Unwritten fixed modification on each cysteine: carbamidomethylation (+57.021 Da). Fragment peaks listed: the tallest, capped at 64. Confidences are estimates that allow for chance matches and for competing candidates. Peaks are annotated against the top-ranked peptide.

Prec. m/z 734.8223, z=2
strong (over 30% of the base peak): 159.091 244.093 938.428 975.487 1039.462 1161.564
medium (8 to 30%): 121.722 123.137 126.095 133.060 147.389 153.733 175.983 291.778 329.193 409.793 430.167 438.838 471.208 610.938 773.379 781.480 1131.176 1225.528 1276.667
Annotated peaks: y8 = 938.428, y9 +T = 1039.462, y10 +W = 1225.528, b2 +DQ = 244.093, b3 +W = 430.167, immonium W = 159.091
Likeliest peptide: DQWTTTEVN(+0.98)M(+15.99)AR
Confidence: weak, 60%

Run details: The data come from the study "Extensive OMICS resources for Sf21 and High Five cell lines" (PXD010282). Organisms in this study: Spodoptera frugiperda and Trichoplusia ni. The sample: strain: High Five; material: cells; extract: tryptic peptides, high pH reversed-phase prefractionated; method: MaxQuant Andromeda peak list, HCD FTMS. Proteins were digested with trypsin. These are deconvoluted peaks, so an ion of higher charge, the precursor included, can appear at its 1+ m/z.